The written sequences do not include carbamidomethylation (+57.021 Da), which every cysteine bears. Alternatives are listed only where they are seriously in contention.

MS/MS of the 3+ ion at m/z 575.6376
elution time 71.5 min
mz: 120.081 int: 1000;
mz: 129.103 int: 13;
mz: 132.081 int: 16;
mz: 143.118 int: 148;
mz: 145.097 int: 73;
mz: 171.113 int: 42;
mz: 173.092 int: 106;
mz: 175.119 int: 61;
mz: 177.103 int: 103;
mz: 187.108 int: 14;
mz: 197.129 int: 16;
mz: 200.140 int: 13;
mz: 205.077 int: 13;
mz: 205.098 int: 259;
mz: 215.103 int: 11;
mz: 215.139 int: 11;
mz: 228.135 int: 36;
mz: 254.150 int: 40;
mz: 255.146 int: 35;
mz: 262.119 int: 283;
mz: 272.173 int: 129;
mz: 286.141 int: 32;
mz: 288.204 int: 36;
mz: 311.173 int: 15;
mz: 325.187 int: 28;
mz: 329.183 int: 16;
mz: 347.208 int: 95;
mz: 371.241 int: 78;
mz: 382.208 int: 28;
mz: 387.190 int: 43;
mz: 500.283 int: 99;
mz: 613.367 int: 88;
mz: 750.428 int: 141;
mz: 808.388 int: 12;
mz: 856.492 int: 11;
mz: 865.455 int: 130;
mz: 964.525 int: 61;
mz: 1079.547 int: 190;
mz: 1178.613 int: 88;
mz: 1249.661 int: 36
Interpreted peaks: y1+ = 175.119 | y2+ = 272.173 | y3+ = 371.241 | y4+ = 500.283 | y5+ = 613.367 | y6+ = 750.428 | y7+ = 865.455 | y8+ = 964.525 | y9+ = 1079.547 | y10+ = 1178.613 | y11+ = 1249.661 | b2+ = 205.098 | b3+ = 262.119 | y2-NH3+ = 255.146 | a2+ = 177.103 | int GL-CO = 143.118 | int TA-CO = 145.097 | int GL = 171.113 | int TA = 173.092 | int VD-CO = 187.108 | int VP = 197.129 | int VD = 215.103 | int LT = 215.139 | int GGL = 228.135 | int AVD = 286.141 | int GGLT = 329.183 | int TAVD = 387.190 | immonium F = 120.081
Leading candidate: FGGLTAVDVDHLEVPR
Probability: 99%
Other possibilities: none in contention
Modified residues: none
Formula: C77H121N21O24
Theoretical neutral mass: 1723.8893 Da
Bonds covered: 13 of 15
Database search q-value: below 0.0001
Order not shown by the fragments: F1-G2, L4-T5

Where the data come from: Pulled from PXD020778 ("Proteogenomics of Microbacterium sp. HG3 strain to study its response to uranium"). The sample was obtained from Microbacterium sp. Experimental condition: strain: HG3. Proteins were subjected to digestion with trypsin. The instrument used was Q Exactive HF.